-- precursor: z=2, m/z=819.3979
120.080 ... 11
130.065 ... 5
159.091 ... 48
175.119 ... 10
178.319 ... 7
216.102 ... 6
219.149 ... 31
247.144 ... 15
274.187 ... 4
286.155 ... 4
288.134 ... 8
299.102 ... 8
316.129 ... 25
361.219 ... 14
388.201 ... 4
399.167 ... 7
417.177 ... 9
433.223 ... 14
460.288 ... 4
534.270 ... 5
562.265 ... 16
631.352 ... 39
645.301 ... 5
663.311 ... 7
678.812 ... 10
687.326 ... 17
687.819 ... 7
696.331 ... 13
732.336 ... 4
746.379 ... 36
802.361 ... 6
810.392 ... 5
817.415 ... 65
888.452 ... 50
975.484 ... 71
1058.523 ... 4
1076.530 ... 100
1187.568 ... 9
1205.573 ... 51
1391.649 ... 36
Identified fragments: 175.119 -> y1 +R, 274.187 -> y2 +V, 361.219 -> y3 +S, 460.288 -> y4 +V, 631.352 -> y6 +GN, 746.379 -> y7 +D, 817.415 -> y8 +A, 888.452 -> y9 +A, 975.484 -> y10 +S, 1076.530 -> y11 +T, 1205.573 -> y12 +E, 1391.649 -> y13 +W, 696.331 -> y13 2+, 247.144 -> b2 +FV, 433.223 -> b3 +W, 562.265 -> b4 +E, 663.311 -> b5 +T, 1058.523 -> y11-H2O, 1187.568 -> y12-H2O, 687.326 -> y13-H2O 2+, 687.819 -> y13-NH3 2+, 645.301 -> b5-H2O, 732.336 -> b6-H2O, 219.149 -> a2, 534.270 -> a4, 810.392 -> precursor-H2O 2+, 286.155 -> VW internal, 288.134 -> WE-CO internal, 316.129 -> WE internal, 399.167 -> WET-H2O internal, 417.177 -> WET internal, 120.080 -> imm. F, 159.091 -> imm. W
Putative peptide: FVWETSAADGNVSVR, almost certain
PTMs: none
Elemental formula: C72H108N20O24
Calculated monoisotopic mass: 1636.7845 Da
Precursor mass error: -2.0 ppm
Intensity explained: 94%
Cleavages seen: 12 of 14
Observed mass: 1636.781 Da

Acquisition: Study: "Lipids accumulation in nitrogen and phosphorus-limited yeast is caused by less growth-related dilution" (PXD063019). The study's record names Yarrowia lipolytica and Rhodotorula toruloides. Sample conditions: strain: IFO0880; material: cells; method: label-free data-dependent acquisition, Orbitrap Fusion Lumos. Digest: trypsin. The method of fragmentation was HCD.